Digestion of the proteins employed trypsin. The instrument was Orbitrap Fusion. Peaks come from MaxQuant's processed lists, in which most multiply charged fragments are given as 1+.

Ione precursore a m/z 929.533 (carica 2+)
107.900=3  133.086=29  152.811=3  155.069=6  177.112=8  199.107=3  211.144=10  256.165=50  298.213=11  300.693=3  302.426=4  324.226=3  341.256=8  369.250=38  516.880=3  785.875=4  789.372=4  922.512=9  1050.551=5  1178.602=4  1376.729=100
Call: AAILLPTGAQGPAFLVYR
Assignment confidence: weak, 60%
Measured neutral mass: 1857.051 Da
Peaks accounted for: 1376.729 -> y13+ | 256.165 -> b3+ | 369.250 -> b4+ | 298.213 -> int AIL | 211.144 -> int LP | 922.512 -> y8+ | 341.256 -> a4+ | 324.226 -> int LLP | 199.107 -> int PT